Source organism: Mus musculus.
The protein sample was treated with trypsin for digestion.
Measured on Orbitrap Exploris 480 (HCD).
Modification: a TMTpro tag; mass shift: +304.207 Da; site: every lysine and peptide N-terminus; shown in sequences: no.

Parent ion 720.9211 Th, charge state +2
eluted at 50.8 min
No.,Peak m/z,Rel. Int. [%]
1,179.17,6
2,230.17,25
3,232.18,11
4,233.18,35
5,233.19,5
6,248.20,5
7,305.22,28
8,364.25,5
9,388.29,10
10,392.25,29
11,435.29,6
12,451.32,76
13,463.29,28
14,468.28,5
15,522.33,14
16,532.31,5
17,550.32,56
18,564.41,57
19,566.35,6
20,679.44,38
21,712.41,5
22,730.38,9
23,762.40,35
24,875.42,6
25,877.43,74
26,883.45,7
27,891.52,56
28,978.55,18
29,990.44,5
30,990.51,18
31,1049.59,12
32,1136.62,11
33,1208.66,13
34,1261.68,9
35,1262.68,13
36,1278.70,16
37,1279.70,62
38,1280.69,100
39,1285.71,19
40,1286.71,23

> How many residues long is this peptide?
Length: 8 residues.

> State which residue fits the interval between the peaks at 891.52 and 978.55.
The observed gap, 87.03, agrees with the residue mass of serine (S), 87.03.

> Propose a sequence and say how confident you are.
SASPDDIK - 0.99

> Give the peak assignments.
451.32 [y1 +K] | 564.41 [y2 +I] | 679.44 [y3 +D] | 891.52 [y5 +PD] | 978.55 [y6 +S] | 1049.59 [y7 +A] | 392.25 [b1 +S] | 463.29 [b2 +A] | 550.32 [b3 +S] | 762.40 [b5 +PD] | 877.43 [b6 +D] | 990.51 [b7 +I] | 532.31 [b3-H2O] | 364.25 [a1] | 435.29 [a2] | 522.33 [a3] | 305.22 [intact tag]

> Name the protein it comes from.
DnaJ homolog subfamily B member 2 (Dnajb2, Q9QYI5), residues 13 to 20.

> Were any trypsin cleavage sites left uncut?
Zero missed sites.

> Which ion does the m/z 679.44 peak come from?
For m/z 679.44, the assignment is y3: the last 3 residues (DIK), charge 1+.

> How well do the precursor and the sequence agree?
Taking 720.9131 as the calculated m/z, the error equals +11.1 ppm.